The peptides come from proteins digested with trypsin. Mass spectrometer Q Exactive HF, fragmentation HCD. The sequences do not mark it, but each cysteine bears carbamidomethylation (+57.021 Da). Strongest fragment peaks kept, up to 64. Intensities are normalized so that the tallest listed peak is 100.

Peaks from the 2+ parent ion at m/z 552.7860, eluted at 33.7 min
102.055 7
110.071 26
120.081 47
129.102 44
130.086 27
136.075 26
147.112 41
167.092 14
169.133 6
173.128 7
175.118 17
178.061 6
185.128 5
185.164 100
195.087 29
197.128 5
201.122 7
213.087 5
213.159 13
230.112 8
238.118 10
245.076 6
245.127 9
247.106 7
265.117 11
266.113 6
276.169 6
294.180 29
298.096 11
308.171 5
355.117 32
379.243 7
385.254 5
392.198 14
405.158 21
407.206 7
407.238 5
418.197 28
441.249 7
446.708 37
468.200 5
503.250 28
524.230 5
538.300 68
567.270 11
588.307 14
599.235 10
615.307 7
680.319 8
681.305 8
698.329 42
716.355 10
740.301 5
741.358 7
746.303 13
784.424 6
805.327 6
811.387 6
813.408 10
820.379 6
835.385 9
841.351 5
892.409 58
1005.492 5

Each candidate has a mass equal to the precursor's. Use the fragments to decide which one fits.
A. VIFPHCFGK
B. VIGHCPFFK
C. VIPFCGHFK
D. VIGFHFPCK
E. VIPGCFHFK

VIGHCPFFK, candidate B. b and y ions that find a matching peak: 6 for A, 15 for B, 8 for C, 8 for D and 8 for E.

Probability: 0.99
Fragment ions: 185.164 a2 | 538.300 y4 | 892.409 y7 | 120.081 imm(F) | 129.102 y1-H2O | 698.329 y5 | 147.112 y1 | 446.708 y7^2+ | 355.117 internal-GHC | 195.087 internal-GH | 294.180 y2 | 503.250 y8^2+ | 418.197 y6^2+ | 130.086 y1-NH3 | 110.071 imm(H) | 405.158 internal-CPF | 167.092 internal-GH-CO | 392.198 internal-PFF | 213.159 b2 | 567.270 b5 | 298.096 internal-HC | 835.385 y6 | 245.127 internal-PF | 681.305 y5-NH3 | 379.243 a4 | 441.249 y3 | 811.387 b7 | 276.169 y2-H2O | 407.238 b4 | 308.171 internal-IGH | 468.200 internal-IGHC | 1005.492 y8